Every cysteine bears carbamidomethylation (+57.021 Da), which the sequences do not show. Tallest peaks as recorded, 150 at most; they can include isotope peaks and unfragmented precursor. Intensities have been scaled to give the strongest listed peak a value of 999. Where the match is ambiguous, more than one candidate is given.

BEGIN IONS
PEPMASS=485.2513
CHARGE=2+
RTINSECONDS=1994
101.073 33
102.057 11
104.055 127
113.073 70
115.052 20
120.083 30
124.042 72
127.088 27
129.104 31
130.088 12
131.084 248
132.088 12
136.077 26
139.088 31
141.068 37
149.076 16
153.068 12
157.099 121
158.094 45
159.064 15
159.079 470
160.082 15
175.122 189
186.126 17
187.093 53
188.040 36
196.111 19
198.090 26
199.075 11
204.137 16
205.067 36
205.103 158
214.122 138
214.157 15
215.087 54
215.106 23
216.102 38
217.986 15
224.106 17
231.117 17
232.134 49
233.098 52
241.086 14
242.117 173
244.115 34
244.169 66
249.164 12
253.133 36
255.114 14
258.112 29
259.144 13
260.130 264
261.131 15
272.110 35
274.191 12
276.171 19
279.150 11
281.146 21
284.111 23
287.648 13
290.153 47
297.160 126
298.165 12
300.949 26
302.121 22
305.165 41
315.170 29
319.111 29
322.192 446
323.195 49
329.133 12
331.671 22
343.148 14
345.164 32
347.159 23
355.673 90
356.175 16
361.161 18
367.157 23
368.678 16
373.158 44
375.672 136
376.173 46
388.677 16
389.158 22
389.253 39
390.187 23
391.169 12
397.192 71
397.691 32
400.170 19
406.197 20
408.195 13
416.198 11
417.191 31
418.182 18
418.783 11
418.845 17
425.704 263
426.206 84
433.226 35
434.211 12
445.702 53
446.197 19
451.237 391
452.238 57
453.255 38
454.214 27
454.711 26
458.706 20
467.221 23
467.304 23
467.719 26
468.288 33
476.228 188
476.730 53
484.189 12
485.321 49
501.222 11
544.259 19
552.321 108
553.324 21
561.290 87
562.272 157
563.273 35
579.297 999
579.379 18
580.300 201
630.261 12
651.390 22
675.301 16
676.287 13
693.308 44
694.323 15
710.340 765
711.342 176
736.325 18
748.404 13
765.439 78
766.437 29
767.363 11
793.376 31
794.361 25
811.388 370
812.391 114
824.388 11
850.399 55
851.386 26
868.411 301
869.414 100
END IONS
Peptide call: GM(+15.99)NVYLTR [90%]
Elemental formula: C41H68N12O13S
Calculated monoisotopic mass: 968.4750 Da
Precursor mass error: +13.5 ppm
Bonds covered: 6 of 7
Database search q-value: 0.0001
Protein match: Peptide chain release factor 3 (prfC, A0A1D2K1X5)
Residues: 327-334
Protein's organism: Brochothrix thermosphacta
Residues whose order the peaks leave open: G1-M2
Fragment assignments:
  175.12 y1
  104.06 imm M
  552.32 y4
  765.44 y6
  158.09 y1-NH3
  389.25 y3
  453.26 prec-CH4SO(2+)
  141.07 b2-CH4SO
  205.07 b2
  766.44 y6 iso1
  319.11 b3
  136.08 imm Y
  390.19 a4
  651.39 y5
  553.32 y4 iso1
  276.17 y2
  400.17 b4-H2O
  418.18 b4
  694.32 b6
  255.11 b3-CH4SO
  259.14 y2-NH3
  748.40 y6-NH3
Likely co-fragmented peptide: TGTMQEFR (2+, m/z 485.23): b2 159.08, b3 260.13, y2 322.19, b4 391.17, y3 451.24, y4 579.30, y5 710.34, y6 811.39, y7 868.41

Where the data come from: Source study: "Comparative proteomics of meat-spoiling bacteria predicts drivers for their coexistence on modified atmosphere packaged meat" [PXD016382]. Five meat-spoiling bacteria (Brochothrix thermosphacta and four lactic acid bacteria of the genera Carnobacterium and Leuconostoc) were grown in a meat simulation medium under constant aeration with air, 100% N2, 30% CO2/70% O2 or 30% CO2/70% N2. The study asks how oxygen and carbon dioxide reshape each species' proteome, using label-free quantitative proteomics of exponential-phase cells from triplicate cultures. Experimental condition: material: bacterial cells; medium: meat simulation medium; time: exponential growth phase. For digestion, trypsin was used. How were the spectra acquired? On Q Exactive HF-X, using HCD.